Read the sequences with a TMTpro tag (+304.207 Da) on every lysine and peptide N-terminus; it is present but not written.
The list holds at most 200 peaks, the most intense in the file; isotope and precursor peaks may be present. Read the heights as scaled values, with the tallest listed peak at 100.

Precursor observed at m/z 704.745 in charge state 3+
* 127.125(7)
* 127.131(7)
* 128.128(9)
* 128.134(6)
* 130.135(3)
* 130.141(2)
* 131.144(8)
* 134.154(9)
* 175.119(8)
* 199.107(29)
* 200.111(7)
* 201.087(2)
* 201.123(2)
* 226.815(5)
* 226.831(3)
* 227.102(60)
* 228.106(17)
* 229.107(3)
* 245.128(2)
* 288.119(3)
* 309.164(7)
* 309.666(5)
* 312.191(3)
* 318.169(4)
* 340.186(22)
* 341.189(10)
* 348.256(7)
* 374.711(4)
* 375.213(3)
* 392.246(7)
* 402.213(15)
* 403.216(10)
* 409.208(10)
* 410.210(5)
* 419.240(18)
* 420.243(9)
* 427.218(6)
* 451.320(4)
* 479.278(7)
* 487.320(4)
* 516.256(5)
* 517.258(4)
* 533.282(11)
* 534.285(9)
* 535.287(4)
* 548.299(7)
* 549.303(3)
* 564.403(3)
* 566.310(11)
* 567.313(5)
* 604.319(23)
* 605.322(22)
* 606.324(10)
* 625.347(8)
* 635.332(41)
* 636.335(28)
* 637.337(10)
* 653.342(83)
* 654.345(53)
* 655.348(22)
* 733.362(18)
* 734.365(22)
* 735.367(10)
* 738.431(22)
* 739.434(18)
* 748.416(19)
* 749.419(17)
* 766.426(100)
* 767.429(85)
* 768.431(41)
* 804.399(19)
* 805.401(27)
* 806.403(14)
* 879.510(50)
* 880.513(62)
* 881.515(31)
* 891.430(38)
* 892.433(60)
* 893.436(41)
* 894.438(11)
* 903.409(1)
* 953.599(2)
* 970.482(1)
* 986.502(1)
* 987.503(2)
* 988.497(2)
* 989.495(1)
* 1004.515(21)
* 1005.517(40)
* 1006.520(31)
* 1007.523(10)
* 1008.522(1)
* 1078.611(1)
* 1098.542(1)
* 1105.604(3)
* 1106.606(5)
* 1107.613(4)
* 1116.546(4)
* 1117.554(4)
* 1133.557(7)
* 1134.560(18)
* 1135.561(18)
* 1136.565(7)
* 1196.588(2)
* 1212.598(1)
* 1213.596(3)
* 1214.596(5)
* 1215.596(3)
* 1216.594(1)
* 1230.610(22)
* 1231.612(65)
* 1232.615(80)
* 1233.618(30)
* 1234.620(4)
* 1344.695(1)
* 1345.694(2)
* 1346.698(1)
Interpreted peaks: none made
Peptide: no peptide assigned
Neutral mass: 2111.213 Da
Part of the spectrum fits: SSSSLLPELSAEANPFR (3+, m/z 703.71): y1 175.12, y3 419.24, b2 479.28, y4 533.28, b3 566.31, y5 604.32, b4 653.34, y6 733.36, b5 766.43, y7 804.40, b6 879.51, y8 891.43, y9 1004.52, b8 1105.60, y10 1133.56, y11 1230.61

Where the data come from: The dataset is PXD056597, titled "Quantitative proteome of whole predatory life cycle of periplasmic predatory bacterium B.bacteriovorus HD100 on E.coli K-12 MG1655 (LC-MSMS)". organism=Bdellovibrio bacteriovorus HD100. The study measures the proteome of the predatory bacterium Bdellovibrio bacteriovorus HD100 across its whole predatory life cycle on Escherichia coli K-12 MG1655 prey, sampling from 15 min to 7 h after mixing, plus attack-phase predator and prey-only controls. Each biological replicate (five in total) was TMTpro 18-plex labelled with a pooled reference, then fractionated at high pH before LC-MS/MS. Conditions of this sample: strain: HD100 and K-12 MG1655; material: cell pellet; genotype: wild type; medium: Ca/HEPES buffer. Digestion: trypsin. Mass spectrometer used: Orbitrap Fusion Lumos.